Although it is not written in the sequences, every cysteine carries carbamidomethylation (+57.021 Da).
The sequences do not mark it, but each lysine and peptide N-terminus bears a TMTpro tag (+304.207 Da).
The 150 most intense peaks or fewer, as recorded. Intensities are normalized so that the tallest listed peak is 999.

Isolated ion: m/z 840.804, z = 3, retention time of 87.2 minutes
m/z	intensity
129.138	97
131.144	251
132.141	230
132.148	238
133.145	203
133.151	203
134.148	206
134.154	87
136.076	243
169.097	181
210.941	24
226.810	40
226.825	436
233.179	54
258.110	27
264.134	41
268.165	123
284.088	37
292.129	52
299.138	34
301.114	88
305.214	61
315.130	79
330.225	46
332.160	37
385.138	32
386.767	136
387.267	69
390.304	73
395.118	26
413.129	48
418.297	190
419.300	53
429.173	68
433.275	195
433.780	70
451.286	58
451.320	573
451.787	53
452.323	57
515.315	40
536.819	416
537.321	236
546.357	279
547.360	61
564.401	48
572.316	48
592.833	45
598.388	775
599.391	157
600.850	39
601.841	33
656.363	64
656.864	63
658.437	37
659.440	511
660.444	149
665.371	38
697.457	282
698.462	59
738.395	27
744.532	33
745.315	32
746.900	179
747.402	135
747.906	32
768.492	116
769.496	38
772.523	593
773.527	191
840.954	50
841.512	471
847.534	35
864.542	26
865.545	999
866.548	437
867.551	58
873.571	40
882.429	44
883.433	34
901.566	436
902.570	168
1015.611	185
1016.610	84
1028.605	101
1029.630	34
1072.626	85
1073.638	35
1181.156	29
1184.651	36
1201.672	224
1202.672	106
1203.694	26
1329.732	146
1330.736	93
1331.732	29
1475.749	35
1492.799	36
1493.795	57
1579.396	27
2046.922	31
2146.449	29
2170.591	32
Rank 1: IQLLENGEQYYPAVFK (firm, 99%)
Calculated monoisotopic mass: 2519.3921 Da
Explained intensity: 75%
Backbone bonds with an ion: 15 of 15
Neutral mass: 2519.390 Da
Stretches of unproven order: none
Peak assignments:
129.14,tag reporter
131.14,tag reporter
132.14,tag reporter
132.15,tag reporter
133.15,tag reporter
133.15,tag reporter
134.15,tag reporter
134.15,tag reporter
136.08,imm(Y)
169.10,PA internal
258.11,EQ internal
264.13,QY-CO internal
268.17,PAV internal
292.13,QY internal
301.11,ENG internal
305.21,intact tag
315.13,GEQ internal
332.16,YPA internal
390.30,a1
418.30,b1
419.30,b1 isotope
429.17,NGEQ internal
433.28,y5++
433.78,y5++ isotope
451.32,y1
452.32,y1 isotope
546.36,b2
547.36,b2 isotope
598.39,y2
599.39,y2 isotope
659.44,b3
660.44,b3 isotope
697.46,y3
698.46,y3 isotope
744.53,a4
768.49,y4
769.50,y4 isotope
772.52,b4
773.53,b4 isotope
865.55,y5
866.55,y5 isotope
867.55,y5 2nd isotope
873.57,a5
901.57,b5
902.57,b5 isotope
1015.61,b6
1016.61,b6 isotope
1028.61,y6
1072.63,b7
1073.64,b7 isotope
1184.65,b8-NH3
1201.67,b8
1202.67,b8 isotope
1329.73,b9
1330.74,b9 isotope
1331.73,b9 2nd isotope
1492.80,b10
1493.80,b10 isotope

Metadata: The sample was digested using trypsin. Instrument of acquisition: Orbitrap Fusion Lumos.